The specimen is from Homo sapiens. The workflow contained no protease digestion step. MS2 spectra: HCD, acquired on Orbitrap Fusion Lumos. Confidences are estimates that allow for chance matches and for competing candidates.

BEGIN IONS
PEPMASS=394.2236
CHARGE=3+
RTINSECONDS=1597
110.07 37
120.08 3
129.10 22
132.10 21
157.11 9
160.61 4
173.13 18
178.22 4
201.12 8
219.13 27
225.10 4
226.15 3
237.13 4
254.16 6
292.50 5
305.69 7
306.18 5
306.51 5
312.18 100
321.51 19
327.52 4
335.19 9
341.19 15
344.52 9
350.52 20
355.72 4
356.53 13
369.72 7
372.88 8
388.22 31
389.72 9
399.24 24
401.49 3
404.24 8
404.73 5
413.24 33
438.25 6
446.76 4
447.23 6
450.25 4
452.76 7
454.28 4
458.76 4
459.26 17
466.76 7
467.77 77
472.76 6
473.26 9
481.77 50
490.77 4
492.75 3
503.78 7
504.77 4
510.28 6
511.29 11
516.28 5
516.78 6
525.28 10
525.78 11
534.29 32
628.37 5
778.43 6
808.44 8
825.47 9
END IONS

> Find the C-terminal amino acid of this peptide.
L/I = leucine or isoleucine.

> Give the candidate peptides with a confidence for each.
RPSLRQSHSL (near certain)

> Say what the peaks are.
[(132.10, "y1"), (219.13, "y2"), (254.16, "b2"), (341.19, "b3"), (454.28, "b4"), (305.69, "b5^2"), (369.72, "b6^2"), (825.47, "b7"), (413.24, "b7^2"), (481.77, "b8^2"), (525.28, "b9^2"), (201.12, "y2-18"), (503.78, "y9-18^2"), (237.13, "b2-17"), (808.44, "b7-17"), (404.24, "b7-18^2"), (404.73, "b7-17^2"), (472.76, "b8-18^2"), (473.26, "b8-17^2"), (516.28, "b9-18^2"), (516.78, "b9-17^2"), (388.22, "prec-18^3"), (110.07, "imm. H")]

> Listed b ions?
b2, b3, b4, b5, b6, b7, b8 and b9.

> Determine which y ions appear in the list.
y1 and y2.

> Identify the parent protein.
Rho GTPase-activating protein 31 (ARHGAP31, Q2M1Z3), residues 946 to 955.

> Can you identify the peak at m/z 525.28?
The signal at m/z 525.28 is annotated b9^2: the first 9 residues (RPSLRQSHS), charge 2+.